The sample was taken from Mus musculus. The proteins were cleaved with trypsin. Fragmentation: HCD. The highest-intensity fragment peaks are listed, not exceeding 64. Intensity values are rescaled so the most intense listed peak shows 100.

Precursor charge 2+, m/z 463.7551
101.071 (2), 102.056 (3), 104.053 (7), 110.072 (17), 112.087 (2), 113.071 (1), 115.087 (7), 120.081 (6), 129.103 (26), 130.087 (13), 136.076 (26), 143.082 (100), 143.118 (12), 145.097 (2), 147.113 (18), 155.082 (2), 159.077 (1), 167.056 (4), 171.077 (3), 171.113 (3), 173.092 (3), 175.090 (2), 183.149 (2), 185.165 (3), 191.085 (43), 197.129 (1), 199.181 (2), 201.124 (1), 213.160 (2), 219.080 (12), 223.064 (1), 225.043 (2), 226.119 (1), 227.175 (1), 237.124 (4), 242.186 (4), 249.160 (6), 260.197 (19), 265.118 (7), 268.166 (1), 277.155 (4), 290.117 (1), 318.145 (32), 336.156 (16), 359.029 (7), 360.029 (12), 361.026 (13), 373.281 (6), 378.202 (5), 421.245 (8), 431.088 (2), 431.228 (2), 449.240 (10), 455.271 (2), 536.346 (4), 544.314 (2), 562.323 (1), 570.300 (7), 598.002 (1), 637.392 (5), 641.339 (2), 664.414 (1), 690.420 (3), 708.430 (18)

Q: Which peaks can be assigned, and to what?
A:
- immonium M, 104.053
- y(1)-H2O, 129.103
- y(1)-NH3, 130.087
- immonium Y, 136.076
- y(1), 147.113
- a(2), 191.085
- b(2), 219.080
- y(2)-H2O, 242.186
- y(2), 260.197
- b(3), 290.117
- internal-ATY-H2O, 318.145
- internal-ATY, 336.156
- y(3), 373.281
- internal-TYI, 378.202
- internal-ATYI, 449.240
- y(4), 536.346
- y(5), 637.392
- y(6)-H2O, 690.420
- y(6), 708.430

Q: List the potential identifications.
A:
1) SMATYILK, probability 0.99

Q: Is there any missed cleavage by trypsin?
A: No missed sites.

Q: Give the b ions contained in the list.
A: b2 and b3.